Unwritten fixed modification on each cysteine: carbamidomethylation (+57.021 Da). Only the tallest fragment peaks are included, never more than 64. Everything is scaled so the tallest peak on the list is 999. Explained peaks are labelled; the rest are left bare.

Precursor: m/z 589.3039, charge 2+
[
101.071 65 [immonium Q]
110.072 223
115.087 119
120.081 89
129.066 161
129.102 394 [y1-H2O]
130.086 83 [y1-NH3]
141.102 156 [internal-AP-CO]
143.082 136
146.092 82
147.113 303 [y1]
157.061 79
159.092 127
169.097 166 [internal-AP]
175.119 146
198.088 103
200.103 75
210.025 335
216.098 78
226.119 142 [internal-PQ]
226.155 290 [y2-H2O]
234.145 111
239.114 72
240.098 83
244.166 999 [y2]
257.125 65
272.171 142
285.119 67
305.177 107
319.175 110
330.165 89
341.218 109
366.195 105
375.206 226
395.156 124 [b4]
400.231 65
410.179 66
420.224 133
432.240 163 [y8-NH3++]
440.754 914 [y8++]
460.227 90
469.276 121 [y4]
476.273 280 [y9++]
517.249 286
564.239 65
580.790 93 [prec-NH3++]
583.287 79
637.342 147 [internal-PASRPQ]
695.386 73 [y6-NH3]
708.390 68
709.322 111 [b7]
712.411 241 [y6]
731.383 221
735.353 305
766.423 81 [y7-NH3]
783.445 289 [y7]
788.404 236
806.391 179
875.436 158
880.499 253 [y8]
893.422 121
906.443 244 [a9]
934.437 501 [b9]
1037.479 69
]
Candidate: [Gln->pyro-Glu]-QDAPASRPQPK (0.99)
Error: +3.8 ppm | Backbone bonds with an ion: 7 of 10 | Protein match: Uncharacterized protein (CHLRE_11g482001v5, A0A2K3D8S7) | Residues: 33-43 | Species: Chlamydomonas reinhardtii | Measured neutral mass: 1176.593 Da
Likely also present: AAGSSAFAGGGGGGR, 2+, precursor 590.28. Ions: b2 143.082, y1 175.119, b3 200.103, y6 460.227, y7 517.249, y9 735.353, y10 806.391, y11 893.422, y13 1037.479

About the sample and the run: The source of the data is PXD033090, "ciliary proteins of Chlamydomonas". The analysed material came from Chlamydomonas reinhardtii. Conditions of this sample: strain: 21gr (CC-1690, mt+); genotype: wild type; material: cilia. Digestion of the proteins employed trypsin. Fragmentation was carried out by HCD, with Q Exactive HF as the instrument.